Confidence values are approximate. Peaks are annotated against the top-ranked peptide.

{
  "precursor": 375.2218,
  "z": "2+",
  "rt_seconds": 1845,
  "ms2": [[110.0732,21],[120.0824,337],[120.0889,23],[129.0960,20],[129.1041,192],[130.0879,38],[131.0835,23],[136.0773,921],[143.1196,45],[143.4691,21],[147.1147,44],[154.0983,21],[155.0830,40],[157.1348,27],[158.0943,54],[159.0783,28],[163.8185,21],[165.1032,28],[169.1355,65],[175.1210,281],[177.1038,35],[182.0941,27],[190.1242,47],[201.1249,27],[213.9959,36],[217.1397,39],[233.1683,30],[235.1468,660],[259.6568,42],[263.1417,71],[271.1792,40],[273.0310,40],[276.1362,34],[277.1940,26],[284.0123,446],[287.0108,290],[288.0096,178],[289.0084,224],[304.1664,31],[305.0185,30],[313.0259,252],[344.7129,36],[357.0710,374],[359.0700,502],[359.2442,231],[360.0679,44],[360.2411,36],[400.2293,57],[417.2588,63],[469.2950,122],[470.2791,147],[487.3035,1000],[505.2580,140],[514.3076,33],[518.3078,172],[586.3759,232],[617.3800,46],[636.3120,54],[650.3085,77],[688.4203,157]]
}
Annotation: Imm-Y (136.08); y1-17 (158.09); y1 (175.12); a2 (235.15); b2 (263.14); y2-17 (271.18); y3 (359.24); y4-18 (469.30); y4-17 (470.28); y4 (487.30); y5 (586.38)
Best hit: YVQALR (0.90)
Mods: none
Molecular formula: C34H56N10O9
Monoisotopic mass: 748.4232 Da
Mass error: +7.8 ppm
Intensity explained: 45%
Bond coverage: 4 of 5
Organism: Homo sapiens
Stretches of unproven order: A4-L5

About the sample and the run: Taxon: Homo sapiens. Proteolytic enzyme: trypsin. Peptides were fragmented with HCD.